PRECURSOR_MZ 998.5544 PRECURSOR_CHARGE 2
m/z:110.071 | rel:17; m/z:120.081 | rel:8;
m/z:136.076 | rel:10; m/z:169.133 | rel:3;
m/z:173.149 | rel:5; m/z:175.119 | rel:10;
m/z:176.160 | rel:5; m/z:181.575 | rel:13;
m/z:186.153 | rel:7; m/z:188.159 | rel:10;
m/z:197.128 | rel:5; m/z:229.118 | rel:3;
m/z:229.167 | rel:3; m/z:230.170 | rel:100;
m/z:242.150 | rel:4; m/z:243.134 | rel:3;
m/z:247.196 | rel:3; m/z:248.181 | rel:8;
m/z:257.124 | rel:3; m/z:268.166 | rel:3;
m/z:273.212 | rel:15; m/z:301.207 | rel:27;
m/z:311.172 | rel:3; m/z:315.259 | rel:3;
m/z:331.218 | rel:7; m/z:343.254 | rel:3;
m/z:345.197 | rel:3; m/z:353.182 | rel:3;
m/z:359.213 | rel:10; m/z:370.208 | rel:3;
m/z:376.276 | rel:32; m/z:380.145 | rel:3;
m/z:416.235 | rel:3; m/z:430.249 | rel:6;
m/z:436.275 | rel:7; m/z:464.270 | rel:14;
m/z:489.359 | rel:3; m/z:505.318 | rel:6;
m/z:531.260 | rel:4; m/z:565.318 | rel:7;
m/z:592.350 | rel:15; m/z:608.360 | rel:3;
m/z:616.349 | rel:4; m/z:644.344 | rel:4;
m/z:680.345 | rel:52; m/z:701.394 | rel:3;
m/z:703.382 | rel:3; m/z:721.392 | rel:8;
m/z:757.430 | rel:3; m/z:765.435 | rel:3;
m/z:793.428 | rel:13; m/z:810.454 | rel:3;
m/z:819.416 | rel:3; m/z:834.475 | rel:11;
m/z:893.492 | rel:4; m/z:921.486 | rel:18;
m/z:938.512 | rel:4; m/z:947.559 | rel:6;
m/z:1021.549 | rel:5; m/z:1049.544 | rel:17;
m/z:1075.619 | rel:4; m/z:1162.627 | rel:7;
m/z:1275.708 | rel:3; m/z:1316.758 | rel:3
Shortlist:
1. [+229.1629]-AYTDLQQILESEK[+229.1629]: 0.99
Molecular formula: C83[13C]8H148N18[15N]2O29; Calculated mass: 1995.0930 Da; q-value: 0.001; Source protein: Tubulin-specific chaperone A (Tbca, P48428); Location: 74-86; Taxon: Mus musculus; Precursor neutral mass: 1995.094 Da
Fragment assignments:
m/z:110.071 | rel:17 | annotation:?; m/z:120.081 | rel:8 | annotation:?;
m/z:136.076 | rel:10 | annotation:Imm-Y; m/z:169.133 | rel:3 | annotation:?;
m/z:173.149 | rel:5 | annotation:?; m/z:175.119 | rel:10 | annotation:?;
m/z:176.160 | rel:5 | annotation:?; m/z:181.575 | rel:13 | annotation:?;
m/z:186.153 | rel:7 | annotation:?; m/z:188.159 | rel:10 | annotation:?;
m/z:197.128 | rel:5 | annotation:?; m/z:229.118 | rel:3 | annotation:DL internal;
m/z:229.167 | rel:3 | annotation:?; m/z:230.170 | rel:100 | annotation:intact tag;
m/z:242.150 | rel:4 | annotation:LQ internal; m/z:243.134 | rel:3 | annotation:LE internal;
m/z:247.196 | rel:3 | annotation:?; m/z:248.181 | rel:8 | annotation:?;
m/z:257.124 | rel:3 | annotation:QQ internal; m/z:268.166 | rel:3 | annotation:?;
m/z:273.212 | rel:15 | annotation:a1; m/z:301.207 | rel:27 | annotation:b1;
m/z:311.172 | rel:3 | annotation:?; m/z:315.259 | rel:3 | annotation:?;
m/z:331.218 | rel:7 | annotation:?; m/z:343.254 | rel:3 | annotation:?;
m/z:345.197 | rel:3 | annotation:?; m/z:353.182 | rel:3 | annotation:?;
m/z:359.213 | rel:10 | annotation:?; m/z:370.208 | rel:3 | annotation:LQQ internal;
m/z:376.276 | rel:32 | annotation:y1; m/z:380.145 | rel:3 | annotation:YTD internal;
m/z:416.235 | rel:3 | annotation:?; m/z:430.249 | rel:6 | annotation:?;
m/z:436.275 | rel:7 | annotation:a2; m/z:464.270 | rel:14 | annotation:b2;
m/z:489.359 | rel:3 | annotation:?; m/z:505.318 | rel:6 | annotation:y2;
m/z:531.260 | rel:4 | annotation:?; m/z:565.318 | rel:7 | annotation:b3;
m/z:592.350 | rel:15 | annotation:y3; m/z:608.360 | rel:3 | annotation:?;
m/z:616.349 | rel:4 | annotation:?; m/z:644.344 | rel:4 | annotation:?;
m/z:680.345 | rel:52 | annotation:b4; m/z:701.394 | rel:3 | annotation:?;
m/z:703.382 | rel:3 | annotation:y4-H2O; m/z:721.392 | rel:8 | annotation:y4;
m/z:757.430 | rel:3 | annotation:?; m/z:765.435 | rel:3 | annotation:a5;
m/z:793.428 | rel:13 | annotation:b5; m/z:810.454 | rel:3 | annotation:?;
m/z:819.416 | rel:3 | annotation:?; m/z:834.475 | rel:11 | annotation:y5;
m/z:893.492 | rel:4 | annotation:a6; m/z:921.486 | rel:18 | annotation:b6;
m/z:938.512 | rel:4 | annotation:?; m/z:947.559 | rel:6 | annotation:y6;
m/z:1021.549 | rel:5 | annotation:a7; m/z:1049.544 | rel:17 | annotation:b7;
m/z:1075.619 | rel:4 | annotation:y7; m/z:1162.627 | rel:7 | annotation:b8;
m/z:1275.708 | rel:3 | annotation:b9; m/z:1316.758 | rel:3 | annotation:y9

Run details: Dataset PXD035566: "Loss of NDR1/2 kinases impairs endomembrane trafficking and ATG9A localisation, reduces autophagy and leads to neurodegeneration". Sample origin: Mus musculus. Experimental condition: strain: C57BL/6J background; material: hippocampus; time: postnatal day 20; extract: total proteome (phospho-enrichment flow-through), high-pH reversed-phase fraction; tmt mix: 5 control and 5 Ndr1/2 double knockout hippocampi; fraction: high-pH fraction 4. The protease here was trypsin. Setup: Orbitrap Eclipse, HCD.